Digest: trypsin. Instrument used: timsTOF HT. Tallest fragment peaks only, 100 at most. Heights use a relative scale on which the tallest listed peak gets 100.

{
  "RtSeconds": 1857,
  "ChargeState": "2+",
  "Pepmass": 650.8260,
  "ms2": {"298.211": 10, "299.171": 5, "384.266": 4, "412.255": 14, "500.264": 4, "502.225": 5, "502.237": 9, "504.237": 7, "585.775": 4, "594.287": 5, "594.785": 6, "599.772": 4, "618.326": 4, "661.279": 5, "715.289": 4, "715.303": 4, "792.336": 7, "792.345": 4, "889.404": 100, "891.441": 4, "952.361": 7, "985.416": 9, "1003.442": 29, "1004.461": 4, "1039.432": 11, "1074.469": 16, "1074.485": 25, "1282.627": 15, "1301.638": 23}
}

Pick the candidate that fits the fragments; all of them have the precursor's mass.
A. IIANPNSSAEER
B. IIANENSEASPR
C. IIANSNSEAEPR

A: IIANPNSSAEER. Matching the b and y ions to the spectrum gives 9 for A, 7 for B and 7 for C.

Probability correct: 99%
Peaks accounted for:
298.211  b3
299.171  internal IAN
412.255  b4
502.225  y9++
504.237  y4
585.775  y11-NH3++
594.287  y11++
594.785  y11++ iso1
661.279  y6-NH3
792.345  y7
889.404  y8
1003.442  y9
1074.485  y10